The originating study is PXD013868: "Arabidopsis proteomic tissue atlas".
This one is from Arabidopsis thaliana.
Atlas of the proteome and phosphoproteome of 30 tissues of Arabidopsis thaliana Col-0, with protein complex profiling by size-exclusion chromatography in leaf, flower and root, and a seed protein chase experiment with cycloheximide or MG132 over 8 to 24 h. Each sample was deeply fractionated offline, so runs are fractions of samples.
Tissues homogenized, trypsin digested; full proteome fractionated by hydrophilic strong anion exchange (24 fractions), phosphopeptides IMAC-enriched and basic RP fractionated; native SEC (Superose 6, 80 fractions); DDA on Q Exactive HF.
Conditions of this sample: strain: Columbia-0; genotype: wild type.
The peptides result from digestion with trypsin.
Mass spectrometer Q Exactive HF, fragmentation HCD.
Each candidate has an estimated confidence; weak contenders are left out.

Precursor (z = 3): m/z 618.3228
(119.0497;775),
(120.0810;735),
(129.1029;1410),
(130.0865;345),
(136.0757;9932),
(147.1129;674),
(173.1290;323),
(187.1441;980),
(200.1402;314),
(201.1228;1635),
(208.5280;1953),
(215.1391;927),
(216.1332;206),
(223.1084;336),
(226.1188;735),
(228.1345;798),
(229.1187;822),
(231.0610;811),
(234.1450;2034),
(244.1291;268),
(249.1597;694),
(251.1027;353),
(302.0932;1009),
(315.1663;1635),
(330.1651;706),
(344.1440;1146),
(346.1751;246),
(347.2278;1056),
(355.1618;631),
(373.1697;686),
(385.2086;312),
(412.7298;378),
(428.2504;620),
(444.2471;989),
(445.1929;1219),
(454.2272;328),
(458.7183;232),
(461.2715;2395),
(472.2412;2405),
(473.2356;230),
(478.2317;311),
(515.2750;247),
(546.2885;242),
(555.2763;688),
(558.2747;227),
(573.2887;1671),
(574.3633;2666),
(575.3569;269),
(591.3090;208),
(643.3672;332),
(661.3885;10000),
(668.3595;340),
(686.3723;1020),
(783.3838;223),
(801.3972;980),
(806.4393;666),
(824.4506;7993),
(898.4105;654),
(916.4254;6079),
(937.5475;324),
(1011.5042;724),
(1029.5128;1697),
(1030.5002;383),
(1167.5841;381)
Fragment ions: 147.1129 is y1 +K, 234.1450 is y2 +S, 347.2278 is y3 +L, 461.2715 is y4 +N, 661.3885 is y6 +SL, 824.4506 is y7 +Y, 412.7298 is y7²⁺, 1167.5841 is y10 +DDL, 244.1291 is b2 +DK, 373.1697 is b3 +E, 472.2412 is b4 +V, 573.2887 is b5 +T, 686.3723 is b6 +L, 801.3972 is b7 +D, 916.4254 is b8 +D, 458.7183 is b8²⁺, 1029.5128 is b9 +L, 129.1029 is y1-H2O, 130.0865 is y1-NH3, 444.2471 is y4-NH3, 806.4393 is y7-H2O, 226.1188 is b2-H2O, 355.1618 is b3-H2O, 454.2272 is b4-H2O, 555.2763 is b5-H2O, 668.3595 is b6-H2O, 783.3838 is b7-H2O, 898.4105 is b8-H2O, 1011.5042 is b9-H2O, 216.1332 is a2, 173.1290 is int VT-CO, 187.1441 is int TL-CO, 200.1402 is int LN-CO, 201.1228 is int VT, 215.1391 is int TL, 223.1084 is int YS-CO, 228.1345 is int LN, 229.1187 is int EV, 231.0610 is int DD, 251.1027 is int YS, 315.1663 is int SLN, 330.1651 is int EVT, 344.1440 is int LDD, 428.2504 is int SLNL, 445.1929 is int TLDD, 478.2317 is int YSLN, 136.0757 is imm(Y)
Proposed sequence: DKEVTLDDLYSLNLSK (0.99)
Theoretical neutral mass: 1851.9466 Da
Precursor mass error: -0.0 ppm
Bonds covered: 13 of 15
Measured neutral mass: 1851.947 Da
Residues whose order the peaks leave open: D1-K2, S11-L12